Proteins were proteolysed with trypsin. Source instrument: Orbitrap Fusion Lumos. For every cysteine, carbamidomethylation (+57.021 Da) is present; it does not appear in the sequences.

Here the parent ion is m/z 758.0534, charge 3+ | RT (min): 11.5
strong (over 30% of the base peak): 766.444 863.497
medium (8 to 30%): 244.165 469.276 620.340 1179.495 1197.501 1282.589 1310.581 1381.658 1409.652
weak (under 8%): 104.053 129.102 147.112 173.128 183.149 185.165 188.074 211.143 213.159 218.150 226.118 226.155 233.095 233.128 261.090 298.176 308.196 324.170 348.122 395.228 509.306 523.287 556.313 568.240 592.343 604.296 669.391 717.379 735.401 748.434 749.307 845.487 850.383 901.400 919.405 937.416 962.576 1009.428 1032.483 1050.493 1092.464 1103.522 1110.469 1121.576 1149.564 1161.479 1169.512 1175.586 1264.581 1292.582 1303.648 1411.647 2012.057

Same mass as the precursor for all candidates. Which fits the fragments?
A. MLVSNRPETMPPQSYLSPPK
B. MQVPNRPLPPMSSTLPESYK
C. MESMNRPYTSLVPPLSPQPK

(C)

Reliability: very strong, 99%
Ion assignments: y8+ (863.497) | y7+ (766.444) | a12+ (1381.658) | b10-H2O+ (1179.495) | b11+ (1310.581) | a11+ (1282.589) | b10+ (1197.501) | b12+ (1409.652) | y4+ (469.276) | y2+ (244.165) | int. PPLSPQ (620.340) | b2+ (261.090) | y5+ (556.313) | int. PPLS (395.228) | a2+ (233.095) | y8-H2O+ (845.487) | b6+ (749.307) | y6+ (669.391) | b8+ (1009.428) | int. PQ (226.118) | y18+ (2012.057) | imm(M) (104.053) | int. LV-CO (185.165) | int. PLSPQ (523.287) | a10+ (1169.512) | y2-H2O+ (226.155) | y1-H2O+ (129.102) | int. LV (213.159) | b9+ (1110.469) | b3+ (348.122) | b9-H2O+ (1092.464) | int. PLS (298.176) | b11-H2O+ (1292.582) | int. PL-CO (183.149) | y1+ (147.112) | int. PL (211.143) | y7-H2O+ (748.434) | int. PPL (308.196)